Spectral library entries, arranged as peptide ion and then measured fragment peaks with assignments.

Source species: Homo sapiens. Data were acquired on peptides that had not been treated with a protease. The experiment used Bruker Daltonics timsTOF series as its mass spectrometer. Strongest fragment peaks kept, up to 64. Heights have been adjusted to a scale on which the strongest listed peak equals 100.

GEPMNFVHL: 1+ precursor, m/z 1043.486
269.151	11	?
343.146	8	internal PMN
366.137	7	?
368.226	10	y(3)
375.127	7	?
412.184	10	?
415.137	11	?
425.174	6	?
428.203	7	?
437.207	9	?
443.126	7	?
449.161	10	?
462.212	8	?
472.193	19	?
490.207	32	internal PMNF
501.225	7	?
512.215	11	?
515.290	13	y(4)
519.243	6	?
529.203	18	b(5)
542.242	8	?
545.144	6	?
561.279	18	?
576.215	8	?
583.237	7	?
587.263	6	?
589.266	19	internal PMNFV
612.265	7	?
629.329	40	y(5)
638.286	7	?
646.290	11	?
648.273	27	a(6)
653.308	9	?
659.178	11	?
660.255	10	?
669.264	8	?
676.267	65	b(6)
712.315	7	?
726.333	16	internal PMNFVH
729.310	7	?
730.313	8	?
745.243	7	?
747.346	23	a(7)
755.302	12	?
757.254	8	?
758.318	28	b(7)-NH3
766.301	9	?
775.337	72	b(7)
783.347	12	?
797.278	6	?
801.375	6	?
840.398	9	y(7)-NH3
857.425	100	y(7)
884.405	21	a(8)
894.372	10	b(8)-H2O
912.398	72	b(8)
930.404	10	?
968.459	9	y(8)-H2O
990.396	9	?
997.478	6	?
1007.484	11	?
1025.492	14	precursor-H2O
1026.468	35	precursor-NH3
1045.339	10	?
Assignment confidence: confident, 99%

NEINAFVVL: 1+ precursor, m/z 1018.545
244.093	14	b(2)
319.156	11	?
333.147	29	internal NAF
346.138	23	?
357.168	48	b(3)
401.217	10	?
411.206	26	?
417.170	18	?
419.244	9	?
426.229	10	?
432.221	16	internal NAFV
439.198	12	?
445.177	11	?
454.187	10	b(4)-NH3
457.211	21	?
471.209	22	b(4)
495.180	10	?
497.220	10	?
507.189	11	?
510.293	12	?
512.243	11	?
515.076	12	?
515.250	9	?
524.243	21	b(5)-H2O
525.233	68	b(5)-NH3
531.257	10	?
534.159	15	?
542.255	91	b(5)
559.209	30	?
563.259	11	?
568.244	12	?
576.241	45	?
580.246	14	?
597.303	12	?
603.312	9	?
624.301	10	?
625.334	17	?
627.273	20	?
629.350	10	?
644.304	30	?
653.274	18	?
655.272	12	?
658.281	20	?
661.331	22	a(6)
672.301	84	b(6)-NH3
675.301	18	?
689.319	100	b(6)
699.339	12	?
727.312	14	?
743.359	11	?
746.312	11	?
754.343	30	?
758.356	10	?
760.389	11	a(7)
761.392	21	?
770.387	9	b(7)-H2O
771.355	89	b(7)-NH3
773.392	47	?
788.379	12	b(7)
789.396	31	?
825.401	10	?
870.441	14	b(8)-NH3
887.456	34	b(8)
907.468	9	?
Assignment confidence: confident, 99%